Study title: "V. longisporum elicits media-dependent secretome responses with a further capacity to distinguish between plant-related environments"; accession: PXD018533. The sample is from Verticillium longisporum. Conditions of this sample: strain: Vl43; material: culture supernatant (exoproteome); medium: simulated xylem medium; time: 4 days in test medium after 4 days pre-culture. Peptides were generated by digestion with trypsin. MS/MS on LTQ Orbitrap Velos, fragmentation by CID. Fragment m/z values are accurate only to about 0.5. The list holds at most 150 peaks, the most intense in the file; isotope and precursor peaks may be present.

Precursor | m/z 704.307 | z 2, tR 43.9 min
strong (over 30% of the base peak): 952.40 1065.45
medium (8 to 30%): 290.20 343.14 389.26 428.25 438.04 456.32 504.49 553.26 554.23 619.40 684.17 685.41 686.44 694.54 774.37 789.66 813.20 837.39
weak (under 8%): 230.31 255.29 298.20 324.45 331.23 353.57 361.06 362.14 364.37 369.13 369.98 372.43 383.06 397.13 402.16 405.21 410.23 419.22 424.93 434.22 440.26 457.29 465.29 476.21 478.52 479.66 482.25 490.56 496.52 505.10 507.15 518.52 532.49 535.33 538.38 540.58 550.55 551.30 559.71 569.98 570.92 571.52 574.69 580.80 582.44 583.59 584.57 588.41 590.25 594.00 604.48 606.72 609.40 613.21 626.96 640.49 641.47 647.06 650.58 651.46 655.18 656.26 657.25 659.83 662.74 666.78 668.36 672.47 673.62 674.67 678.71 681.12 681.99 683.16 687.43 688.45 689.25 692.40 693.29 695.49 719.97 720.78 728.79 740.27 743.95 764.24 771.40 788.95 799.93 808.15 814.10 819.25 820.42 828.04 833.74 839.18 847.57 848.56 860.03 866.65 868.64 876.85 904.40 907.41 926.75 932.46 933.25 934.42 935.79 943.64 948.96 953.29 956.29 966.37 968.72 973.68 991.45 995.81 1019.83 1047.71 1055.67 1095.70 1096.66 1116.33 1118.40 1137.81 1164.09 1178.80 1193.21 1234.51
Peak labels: 290.20 [y2+], 389.26 [y3+], 504.49 [y4+], 619.40 [y5+], 837.39 [y7+], 952.40 [y8+], 1065.45 [y9+], 343.14 [b4+], 456.32 [b5+], 904.40 [b9+], 553.26 [b6-H2O+], 771.40 [b8-H2O+], 428.25 [a5+], 457.29 [b5+ isotope], 953.29 [y8+ isotope]
Putative peptide: GGDLLDMSDDVDR
Assignment confidence: secure
Modifications: none
Theoretical neutral mass: 1406.5984 Da
Bond coverage: 7 of 12
Observed mass: 1406.599 Da
Stretches of unproven order: G1-L4, M7-S8, D12-R13